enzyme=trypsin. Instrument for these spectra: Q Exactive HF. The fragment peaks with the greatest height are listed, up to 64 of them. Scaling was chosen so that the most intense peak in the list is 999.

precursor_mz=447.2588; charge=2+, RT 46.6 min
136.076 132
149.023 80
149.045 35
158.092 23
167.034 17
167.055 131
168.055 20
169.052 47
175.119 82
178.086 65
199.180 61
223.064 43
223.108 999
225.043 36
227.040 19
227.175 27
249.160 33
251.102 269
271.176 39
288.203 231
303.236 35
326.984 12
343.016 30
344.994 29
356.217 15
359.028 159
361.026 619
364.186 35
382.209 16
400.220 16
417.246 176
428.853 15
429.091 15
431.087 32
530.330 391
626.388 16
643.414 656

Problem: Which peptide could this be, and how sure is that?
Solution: SYLIEIR (confident)

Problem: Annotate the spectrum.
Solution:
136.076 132 Imm-Y
149.023 80 none
149.045 35 none
158.092 23 y1-NH3
167.034 17 none
167.055 131 none
168.055 20 none
169.052 47 none
175.119 82 y1
178.086 65 none
199.180 61 int. LI-CO
223.064 43 none
223.108 999 a2
225.043 36 none
227.040 19 none
227.175 27 int. LI
249.160 33 none
251.102 269 b2
271.176 39 y2-NH3
288.203 231 y2
303.236 35 none
326.984 12 none
343.016 30 none
344.994 29 none
356.217 15 int. LIE
359.028 159 none
361.026 619 none
364.186 35 b3
382.209 16 none
400.220 16 y3-NH3
417.246 176 y3
428.853 15 none
429.091 15 none
431.087 32 none
530.330 391 y4
626.388 16 y5-NH3
643.414 656 y5